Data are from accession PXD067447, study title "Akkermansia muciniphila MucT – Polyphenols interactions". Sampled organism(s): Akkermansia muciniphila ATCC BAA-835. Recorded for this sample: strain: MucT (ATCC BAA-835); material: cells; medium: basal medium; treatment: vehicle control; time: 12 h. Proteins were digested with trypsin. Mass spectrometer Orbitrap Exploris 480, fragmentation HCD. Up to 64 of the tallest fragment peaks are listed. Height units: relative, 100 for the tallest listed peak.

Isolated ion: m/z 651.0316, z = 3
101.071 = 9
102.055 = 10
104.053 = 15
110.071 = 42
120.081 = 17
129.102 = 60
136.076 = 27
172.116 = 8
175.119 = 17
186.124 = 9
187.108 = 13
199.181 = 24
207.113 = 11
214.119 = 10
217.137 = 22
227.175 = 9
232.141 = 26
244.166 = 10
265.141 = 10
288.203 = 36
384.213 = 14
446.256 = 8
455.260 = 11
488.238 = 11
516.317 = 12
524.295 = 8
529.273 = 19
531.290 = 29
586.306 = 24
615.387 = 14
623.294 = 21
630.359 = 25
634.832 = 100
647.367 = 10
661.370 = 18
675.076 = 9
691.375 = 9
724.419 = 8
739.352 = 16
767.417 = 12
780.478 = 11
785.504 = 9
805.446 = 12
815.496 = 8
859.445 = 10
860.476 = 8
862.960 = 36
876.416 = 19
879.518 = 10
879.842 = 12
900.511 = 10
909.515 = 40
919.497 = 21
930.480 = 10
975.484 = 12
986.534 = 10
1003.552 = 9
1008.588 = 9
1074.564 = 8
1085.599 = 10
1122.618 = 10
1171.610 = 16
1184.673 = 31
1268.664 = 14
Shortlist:
1. LLDYIRPDVVHVLADGR (confidence 99%)
Modifications: none
Theoretical neutral mass: 1950.0687 Da
Mass error: +2.2 ppm
Share of listed intensity explained: 33%
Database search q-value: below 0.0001
Taxon: Akkermansia muciniphila
Measured neutral mass: 1950.073 Da
Order not shown by the fragments: Y4-D8, L13-D15
Labelled peaks:
immonium H 110.071
immonium Y 136.076
y1 175.119
a2 199.181
b2 227.175
y2 232.141
y7^2 384.213
y5 531.290
y6 630.359
b11^2 661.370
y7 767.417
y14^2 805.446
b15^2 860.476
y15^2 862.960
y16^2 919.497
b8 986.534
b9 1085.599
b10 1184.673
Likely interfering peptide: QLRPLTAEVNVLPPVVHGSAMFAR (4+), giving b7 780.478, y8 876.416, b8 909.515, y9 975.484, b9 1008.588, y11 1171.610, y12 1268.664